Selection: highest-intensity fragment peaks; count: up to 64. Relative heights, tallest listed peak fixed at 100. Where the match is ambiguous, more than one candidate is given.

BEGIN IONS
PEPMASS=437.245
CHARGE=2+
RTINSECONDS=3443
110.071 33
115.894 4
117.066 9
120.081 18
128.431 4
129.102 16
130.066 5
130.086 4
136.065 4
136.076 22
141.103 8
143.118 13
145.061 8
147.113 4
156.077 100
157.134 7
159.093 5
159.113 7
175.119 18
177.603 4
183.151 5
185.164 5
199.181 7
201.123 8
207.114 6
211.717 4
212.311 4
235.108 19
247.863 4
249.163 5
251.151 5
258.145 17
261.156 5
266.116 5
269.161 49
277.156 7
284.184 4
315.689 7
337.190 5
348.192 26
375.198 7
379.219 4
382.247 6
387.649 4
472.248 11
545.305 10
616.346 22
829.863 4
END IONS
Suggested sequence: SGIAYILH (confidence 99%)
Formula: C41H64N10O11; Intensity explained: 61%; Bond coverage: 6 of 7; Protein: Low-density lipoprotein receptor-related protein 2 (LRP2, P98164); Location: 952-959; Species: Homo sapiens; Termini: one end was not made by the enzyme; Order not fixed by the main ion series: S1-G2
Assignments:
- 110.071: imm. H
- 117.066: a2
- 136.076: imm. Y
- 145.061: b2
- 156.077: y1
- 207.114: int AY-CO
- 235.108: int AY
- 251.151: y2-H2O
- 258.145: b3
- 269.161: y2
- 277.156: int YI
- 348.192: int IAY
- 382.247: y3
- 545.305: y4
- 616.346: y5

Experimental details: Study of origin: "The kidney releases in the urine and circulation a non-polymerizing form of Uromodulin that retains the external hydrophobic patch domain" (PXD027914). The origin of the sample is Homo sapiens. The sample: material: urine; method: Orbitrap Exploris 480, FAIMS 3 compensation voltages, 180 min gradient. Protease: trypsin. Fragmentation = HCD.